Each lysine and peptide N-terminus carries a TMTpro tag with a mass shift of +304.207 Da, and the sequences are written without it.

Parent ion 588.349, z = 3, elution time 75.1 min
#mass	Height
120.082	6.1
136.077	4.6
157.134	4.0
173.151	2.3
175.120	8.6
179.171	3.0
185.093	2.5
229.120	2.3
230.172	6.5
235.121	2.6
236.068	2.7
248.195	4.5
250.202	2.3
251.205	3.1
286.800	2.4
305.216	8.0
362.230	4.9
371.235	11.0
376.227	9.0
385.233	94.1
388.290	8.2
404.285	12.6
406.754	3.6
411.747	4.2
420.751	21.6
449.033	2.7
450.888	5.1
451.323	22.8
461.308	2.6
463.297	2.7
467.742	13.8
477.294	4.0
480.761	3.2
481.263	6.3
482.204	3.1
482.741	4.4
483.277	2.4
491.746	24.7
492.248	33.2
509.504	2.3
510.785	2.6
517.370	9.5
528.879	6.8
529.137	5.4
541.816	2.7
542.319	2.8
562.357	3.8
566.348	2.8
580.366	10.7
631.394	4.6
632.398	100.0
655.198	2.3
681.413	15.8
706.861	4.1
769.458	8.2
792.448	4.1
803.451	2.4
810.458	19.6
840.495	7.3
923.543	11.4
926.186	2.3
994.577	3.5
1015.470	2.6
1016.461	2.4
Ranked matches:
#1 VIDHAIETEK - secure
PTMs: only the fixed ones | Monoisotopic mass: 1762.0122 Da | Share of listed intensity explained: 62% | Cleavages seen: 9 of 9 | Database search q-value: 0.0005 | From protein: Spectrin beta chain, erythrocytic (Sptb, P15508) | Observed mass: 1762.025 Da
Ion assignments: 451.323 -> y1 +K, 580.366 -> y2 +E, 681.413 -> y3 +T, 810.458 -> y4 +E, 923.543 -> y5 +I, 994.577 -> y6 +A, 404.285 -> b1 +V, 517.370 -> b2 +I, 632.398 -> b3 +D, 769.458 -> b4 +H, 385.233 -> b4(2+), 840.495 -> b5 +A, 420.751 -> b5(2+), 477.294 -> b6(2+) +I, 541.816 -> b7(2+) +E, 562.357 -> y2-18, 792.448 -> y4-18, 376.227 -> b4-18(2+), 411.747 -> b5-18(2+), 229.120 -> int ID, 305.216 -> whole tag, 542.319 -> b7(2+)+i

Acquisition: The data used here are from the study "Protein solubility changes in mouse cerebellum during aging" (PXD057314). Derived from Mus musculus. Experimental condition: run type: fraction series; material: cerebellum; fraction: 64. The enzyme used for digestion was trypsin. Mass spectrometer Orbitrap Exploris 480, fragmentation HCD.